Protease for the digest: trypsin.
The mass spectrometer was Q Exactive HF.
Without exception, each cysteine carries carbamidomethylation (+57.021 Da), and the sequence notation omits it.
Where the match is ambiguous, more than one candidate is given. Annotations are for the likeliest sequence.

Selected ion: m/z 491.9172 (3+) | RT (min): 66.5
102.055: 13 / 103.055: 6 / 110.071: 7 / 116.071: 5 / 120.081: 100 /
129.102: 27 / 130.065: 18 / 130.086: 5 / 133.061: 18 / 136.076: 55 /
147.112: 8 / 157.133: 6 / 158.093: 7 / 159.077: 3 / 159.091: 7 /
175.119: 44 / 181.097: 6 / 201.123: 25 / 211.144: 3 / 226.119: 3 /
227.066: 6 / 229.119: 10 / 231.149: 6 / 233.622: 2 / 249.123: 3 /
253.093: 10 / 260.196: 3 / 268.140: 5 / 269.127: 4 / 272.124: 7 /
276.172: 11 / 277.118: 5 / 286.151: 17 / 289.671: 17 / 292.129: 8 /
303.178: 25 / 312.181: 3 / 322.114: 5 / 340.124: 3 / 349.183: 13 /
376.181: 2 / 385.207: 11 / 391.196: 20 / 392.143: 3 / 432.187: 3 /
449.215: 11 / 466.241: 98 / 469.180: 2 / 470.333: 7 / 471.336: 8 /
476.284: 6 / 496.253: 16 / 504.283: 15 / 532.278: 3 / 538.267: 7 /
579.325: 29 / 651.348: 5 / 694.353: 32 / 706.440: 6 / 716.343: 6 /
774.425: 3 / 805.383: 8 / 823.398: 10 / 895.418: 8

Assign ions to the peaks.
mz,ion
120.081,immonium F
466.241,y3
136.076,immonium Y
175.119,y1
694.353,y5
579.325,y4
201.123,internal DI-CO
303.178,y2
391.196,b3
286.151,y2-NH3
504.283,b4
102.055,immonium E
276.172,b2
449.215,y3-NH3
229.119,internal DI
823.398,y6
895.418,b7
805.383,y6-H2O
292.129,internal YQ
158.093,y1-NH3
476.284,a4
277.118,internal FE
651.348,b5
392.143,internal FED
249.123,internal FE-CO
233.622,y3^2+

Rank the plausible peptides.
FKDIFEDIYQR 99%